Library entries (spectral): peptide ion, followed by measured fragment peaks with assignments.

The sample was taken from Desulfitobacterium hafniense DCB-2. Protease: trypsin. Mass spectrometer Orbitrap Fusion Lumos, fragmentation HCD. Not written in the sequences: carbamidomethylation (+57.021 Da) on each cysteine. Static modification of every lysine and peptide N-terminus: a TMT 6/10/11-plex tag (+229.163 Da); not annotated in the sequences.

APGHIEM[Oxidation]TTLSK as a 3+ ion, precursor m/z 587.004
(110.072,610) = Imm-H,
(110.075,32),
(116.072,32),
(136.077,108),
(175.120,43),
(178.249,83),
(178.256,109),
(185.094,34),
(187.146,43) = int. TL-CO,
(188.161,29),
(196.062,36),
(213.089,53),
(215.141,44) = int. TL,
(221.098,27) = int. M[Oxidation]T-CO,
(226.120,42),
(230.115,33),
(230.172,566) = intact tag,
(243.136,48) = int. IE,
(247.132,36),
(249.093,31) = int. M[Oxidation]T,
(259.077,35) = int. EM[Oxidation]-H2O,
(264.148,34),
(273.215,108) = a1,
(277.087,36) = int. EM[Oxidation],
(282.679,511),
(292.143,66) = int. PGH,
(296.677,999) = b4 2+,
(301.210,312) = b1,
(336.766,29),
(339.222,130),
(353.219,189) = b5 2+,
(367.232,31),
(376.279,312) = y1,
(401.287,38),
(403.743,45),
(415.286,111),
(417.741,363) = b6 2+,
(427.290,41) = a3,
(445.301,168) = y2-H2O,
(451.811,57),
(455.285,787) = b3,
(459.259,88),
(459.760,93),
(461.802,32),
(463.312,678) = y2,
(465.809,108),
(473.260,31),
(490.323,41),
(491.259,114) = b7 2+,
(496.668,680),
(497.336,574),
(500.777,31),
(501.280,43),
(507.325,120),
(507.994,89),
(508.354,79),
(513.329,42),
(513.663,113),
(522.352,59),
(532.778,53) = b8-H2O 2+,
(533.280,90),
(541.298,67),
(548.357,62),
(558.386,38) = y3-H2O,
(559.308,32),
(560.001,30),
(561.290,29),
(564.350,216) = a4,
(569.293,137),
(574.297,32),
(574.798,54),
(576.397,384) = y3,
(578.326,51),
(578.826,62),
(583.804,29),
(592.345,770) = b4,
(659.432,54) = y4-H2O,
(665.433,54),
(665.934,161),
(677.444,429) = y4,
(681.923,29),
(682.419,72),
(702.476,41),
(704.362,34),
(705.430,116) = b5,
(732.357,48),
(760.484,38) = y5-H2O,
(778.493,280) = y5,
(788.478,34),
(834.474,81) = b6,
(843.519,47),
(861.530,226) = y6-CH4SO,
(904.539,30),
(908.518,29),
(925.528,47) = y6,
(972.561,59),
(990.572,159) = y7-CH4SO,
(1054.576,29) = y7,
(1055.575,36) = y7 isotope,
(1060.718,30)
Posterior probability: 0.99

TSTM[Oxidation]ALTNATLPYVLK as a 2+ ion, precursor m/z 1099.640
(173.151,72),
(175.158,55),
(176.167,30),
(178.249,283),
(178.256,263),
(186.089,30),
(186.154,30),
(188.161,97),
(203.185,37),
(205.504,30),
(215.141,44),
(216.100,44),
(220.231,32),
(230.172,702) = intact tag,
(230.179,61),
(233.130,156),
(237.185,30),
(238.233,32),
(247.198,61),
(261.126,183),
(269.126,44) = int. TNA-H2O,
(287.137,76) = int. TNA,
(287.194,39),
(303.226,102) = a1,
(323.758,32),
(324.669,38),
(325.620,34),
(331.221,207) = b1,
(332.199,51),
(336.127,35) = int. STM[Oxidation],
(360.195,157) = int. PYV,
(370.176,68),
(374.263,76),
(376.280,594) = y1,
(388.187,42) = int. TNAT,
(390.259,76) = a2,
(400.241,59) = b2-H2O,
(418.254,170) = b2,
(435.280,49),
(445.286,45),
(466.233,36),
(489.365,511) = y2,
(491.308,161) = a3,
(501.291,86) = b3-H2O,
(519.303,301) = b3,
(536.799,36),
(558.314,34),
(568.799,38),
(574.346,64),
(584.332,55),
(588.434,277) = y3,
(593.307,48),
(602.341,249) = b4-CH4SO,
(645.384,128),
(666.340,75) = b4,
(673.379,447) = b5-CH4SO,
(691.422,57),
(694.430,51),
(709.384,47) = a5,
(737.377,165) = b5,
(751.496,50) = y4,
(758.466,120) = y12-NH3 2+,
(777.615,34),
(783.906,31),
(784.108,36),
(786.464,327) = b6-CH4SO,
(848.552,999) = y5,
(850.461,122) = b6,
(887.512,173) = b7-CH4SO,
(905.538,42),
(952.509,60),
(961.637,161) = y6,
(983.545,77),
(1001.554,219) = b8-CH4SO,
(1044.596,55),
(1062.687,99) = y7,
(1065.558,59) = b8,
(1066.556,82),
(1068.141,191),
(1072.592,198) = b9-CH4SO,
(1129.619,90),
(1130.622,90),
(1133.722,91) = y8,
(1136.589,46) = b9,
(1145.646,68),
(1155.631,142),
(1173.643,183) = b10-CH4SO,
(1174.645,217) = b10-CH4SO isotope,
(1194.619,48),
(1219.631,43) = b10-H2O,
(1238.639,60),
(1248.770,72),
(1268.719,86),
(1269.716,97),
(1286.724,135) = b11-CH4SO,
(1336.917,36),
(1349.818,107),
(1351.715,44),
(1589.954,50),
(1590.961,88)
Posterior probability: 0.99